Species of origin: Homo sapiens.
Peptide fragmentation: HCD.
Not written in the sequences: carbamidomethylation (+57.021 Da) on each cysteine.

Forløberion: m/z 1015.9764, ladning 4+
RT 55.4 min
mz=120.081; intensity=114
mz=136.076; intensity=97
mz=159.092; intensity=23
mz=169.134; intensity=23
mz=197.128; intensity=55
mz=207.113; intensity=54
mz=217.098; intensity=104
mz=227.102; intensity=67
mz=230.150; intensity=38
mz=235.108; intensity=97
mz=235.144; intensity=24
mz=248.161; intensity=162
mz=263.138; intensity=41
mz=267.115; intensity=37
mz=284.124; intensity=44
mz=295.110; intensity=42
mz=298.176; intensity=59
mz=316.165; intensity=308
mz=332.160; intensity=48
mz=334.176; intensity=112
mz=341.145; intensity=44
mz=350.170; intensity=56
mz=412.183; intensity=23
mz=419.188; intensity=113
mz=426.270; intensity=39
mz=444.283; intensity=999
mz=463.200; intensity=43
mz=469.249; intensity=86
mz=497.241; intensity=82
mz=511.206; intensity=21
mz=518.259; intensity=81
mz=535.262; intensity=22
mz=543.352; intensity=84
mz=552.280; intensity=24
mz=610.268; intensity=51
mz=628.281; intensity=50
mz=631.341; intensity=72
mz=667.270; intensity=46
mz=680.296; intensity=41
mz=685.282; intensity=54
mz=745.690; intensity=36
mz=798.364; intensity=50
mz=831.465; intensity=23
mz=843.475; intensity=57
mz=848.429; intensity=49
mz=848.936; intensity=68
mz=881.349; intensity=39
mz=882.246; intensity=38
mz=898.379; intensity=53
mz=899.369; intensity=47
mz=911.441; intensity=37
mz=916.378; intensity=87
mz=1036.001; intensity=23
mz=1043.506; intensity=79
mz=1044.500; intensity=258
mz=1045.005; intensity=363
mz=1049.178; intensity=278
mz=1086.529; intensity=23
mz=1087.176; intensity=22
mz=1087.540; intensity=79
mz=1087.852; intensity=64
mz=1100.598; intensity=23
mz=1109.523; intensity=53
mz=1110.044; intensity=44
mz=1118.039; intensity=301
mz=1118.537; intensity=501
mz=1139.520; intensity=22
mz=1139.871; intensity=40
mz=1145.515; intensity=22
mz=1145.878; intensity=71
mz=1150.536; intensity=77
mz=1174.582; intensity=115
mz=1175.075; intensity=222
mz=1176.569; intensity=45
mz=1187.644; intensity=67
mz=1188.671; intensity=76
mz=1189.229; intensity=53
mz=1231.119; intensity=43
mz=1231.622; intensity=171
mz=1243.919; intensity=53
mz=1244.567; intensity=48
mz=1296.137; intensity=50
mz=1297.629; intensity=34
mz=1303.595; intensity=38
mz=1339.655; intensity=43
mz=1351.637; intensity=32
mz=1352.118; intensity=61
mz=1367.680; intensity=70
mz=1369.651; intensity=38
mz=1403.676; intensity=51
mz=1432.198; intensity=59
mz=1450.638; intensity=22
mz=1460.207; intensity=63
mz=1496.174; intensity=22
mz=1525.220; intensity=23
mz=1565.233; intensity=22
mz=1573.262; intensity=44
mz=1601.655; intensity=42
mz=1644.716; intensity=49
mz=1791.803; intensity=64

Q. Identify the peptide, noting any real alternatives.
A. FSVYMSSNPEGGAGSELIFGGYDHSHFSGSLNWVPVTK (confidence 0.99)

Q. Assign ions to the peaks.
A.
| m/z | ion |
|---|---|
| 120.081 | imm. F |
| 136.076 | imm. Y |
| 159.092 | imm. W |
| 169.134 | internal VP-CO |
| 197.128 | internal VP |
| 207.113 | a2 |
| 217.098 | b2-H2O |
| 227.102 | internal PE |
| 230.150 | y2-H2O |
| 235.108 | b2 |
| 235.144 | internal VY-CO |
| 248.161 | y2 |
| 263.138 | internal VY |
| 267.115 | internal YM-CO |
| 284.124 | internal PEG |
| 295.110 | internal YM |
| 298.176 | internal PVT |
| 316.165 | b3-H2O |
| 332.160 | internal SVY-H2O |
| 334.176 | b3 |
| 341.145 | internal NPE |
| 350.170 | internal SVY |
| 412.183 | internal PEGGA |
| 426.270 | y4-H2O |
| 444.283 | y4 |
| 497.241 | b4 |
| 543.352 | y5 |
| 610.268 | b5-H2O |
| 628.281 | b5 |
| 745.690 | y20^3 |
| 843.475 | y7 |
| 848.429 | y15^2 |
| 848.936 | y15^2 M+1 |
| 898.379 | b8-H2O |
| 899.369 | b8-NH3 |
| 1044.500 | y19^2 |
| 1045.005 | y19^2 M+1 |
| 1049.178 | y30^3 |
| 1109.523 | y20-NH3^2 |
| 1118.039 | y20^2 |
| 1118.537 | y20^2 M+1 |
| 1174.582 | y21^2 |
| 1175.075 | y21^2 M+1 |
| 1187.644 | y11 |
| 1231.119 | y22^2 |
| 1367.680 | y25^2 |
| 1460.207 | y28^2 |
| 1573.262 | y30^2 |

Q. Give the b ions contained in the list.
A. b2, b3, b4 and b5.

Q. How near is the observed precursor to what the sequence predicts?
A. Calc. m/z 1015.9757, error +0.7 ppm.

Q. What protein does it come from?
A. Cathepsin E (CTSE, P14091), residues 215 to 252.